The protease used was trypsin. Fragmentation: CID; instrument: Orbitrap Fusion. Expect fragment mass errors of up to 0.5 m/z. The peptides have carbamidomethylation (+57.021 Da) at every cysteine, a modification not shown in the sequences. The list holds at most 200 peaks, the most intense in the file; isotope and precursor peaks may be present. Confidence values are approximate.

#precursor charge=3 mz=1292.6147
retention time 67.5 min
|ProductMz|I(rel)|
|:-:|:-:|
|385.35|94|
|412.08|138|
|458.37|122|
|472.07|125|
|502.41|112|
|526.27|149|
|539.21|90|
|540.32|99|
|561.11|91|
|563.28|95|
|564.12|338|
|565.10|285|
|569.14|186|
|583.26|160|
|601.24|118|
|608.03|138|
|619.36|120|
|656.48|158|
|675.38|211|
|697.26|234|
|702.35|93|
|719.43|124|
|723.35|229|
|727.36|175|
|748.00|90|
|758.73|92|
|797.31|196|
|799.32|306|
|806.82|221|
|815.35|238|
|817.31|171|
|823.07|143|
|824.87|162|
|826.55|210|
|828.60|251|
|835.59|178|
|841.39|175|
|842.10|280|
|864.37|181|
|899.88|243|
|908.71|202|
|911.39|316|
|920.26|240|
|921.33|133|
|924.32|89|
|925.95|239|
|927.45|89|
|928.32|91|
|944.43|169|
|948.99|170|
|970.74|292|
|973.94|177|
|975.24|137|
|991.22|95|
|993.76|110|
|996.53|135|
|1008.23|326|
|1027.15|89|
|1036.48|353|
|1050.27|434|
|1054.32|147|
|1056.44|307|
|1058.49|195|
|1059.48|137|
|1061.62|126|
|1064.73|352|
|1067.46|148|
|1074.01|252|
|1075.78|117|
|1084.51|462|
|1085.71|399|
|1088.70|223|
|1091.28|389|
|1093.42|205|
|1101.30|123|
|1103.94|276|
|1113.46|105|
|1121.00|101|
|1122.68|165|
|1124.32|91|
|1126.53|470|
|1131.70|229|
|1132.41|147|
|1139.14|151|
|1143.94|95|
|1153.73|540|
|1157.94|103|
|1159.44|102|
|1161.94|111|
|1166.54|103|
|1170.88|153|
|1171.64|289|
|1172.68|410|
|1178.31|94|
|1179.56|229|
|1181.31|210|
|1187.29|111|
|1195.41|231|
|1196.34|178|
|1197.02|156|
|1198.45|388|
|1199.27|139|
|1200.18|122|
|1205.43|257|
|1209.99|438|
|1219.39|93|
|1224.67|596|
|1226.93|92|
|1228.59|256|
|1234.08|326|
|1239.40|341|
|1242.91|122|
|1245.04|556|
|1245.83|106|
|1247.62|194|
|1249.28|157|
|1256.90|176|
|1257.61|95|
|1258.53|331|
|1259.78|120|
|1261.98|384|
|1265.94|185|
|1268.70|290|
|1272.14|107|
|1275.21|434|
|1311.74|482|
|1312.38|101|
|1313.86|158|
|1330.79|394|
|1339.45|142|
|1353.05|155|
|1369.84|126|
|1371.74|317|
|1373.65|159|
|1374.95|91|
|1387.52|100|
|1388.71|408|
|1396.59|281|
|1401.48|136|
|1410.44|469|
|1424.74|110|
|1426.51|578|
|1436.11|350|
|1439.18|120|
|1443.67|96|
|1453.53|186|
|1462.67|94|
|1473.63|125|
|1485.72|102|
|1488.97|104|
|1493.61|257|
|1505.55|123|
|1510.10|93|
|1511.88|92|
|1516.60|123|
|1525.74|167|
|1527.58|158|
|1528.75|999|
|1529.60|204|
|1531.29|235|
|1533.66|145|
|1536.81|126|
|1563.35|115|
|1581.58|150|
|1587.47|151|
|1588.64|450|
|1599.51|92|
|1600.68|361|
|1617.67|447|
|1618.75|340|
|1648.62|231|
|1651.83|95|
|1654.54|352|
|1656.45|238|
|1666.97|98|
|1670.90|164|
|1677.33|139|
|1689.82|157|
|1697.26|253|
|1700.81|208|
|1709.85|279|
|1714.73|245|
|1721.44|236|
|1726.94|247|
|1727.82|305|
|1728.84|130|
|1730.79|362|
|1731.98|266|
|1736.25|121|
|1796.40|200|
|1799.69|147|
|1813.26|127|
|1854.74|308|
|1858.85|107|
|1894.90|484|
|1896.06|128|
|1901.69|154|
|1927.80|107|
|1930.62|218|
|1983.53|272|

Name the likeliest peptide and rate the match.
EKEDVVDENLSETELYQQAQTDLNNENYSAATSK
Assignment confidence: 99%

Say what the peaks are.
mz,ion
564.12,y6
727.36,y7
841.39,y8
1084.51,y10
1198.45,y11
1311.74,y12
1426.51,y13
1527.58,y14
1854.74,y17
1245.04,y22(2+)
1353.05,y24(2+)
1531.29,y27(2+)
1588.64,y28(2+)
601.24,b5
815.35,b7
944.43,b8
1058.49,b9
1171.64,b10
1258.53,b11
1387.52,b12
1617.67,b14
1730.79,b15
1396.59,b24(2+)
583.26,b5-H2O
797.31,b7-H2O
1330.79,b23-H2O(2+)
1726.94,y16 or b30-H2O(2+)
1059.48,b9+i
1199.27,y11+i
1618.75,b14+i
1731.98,b15+i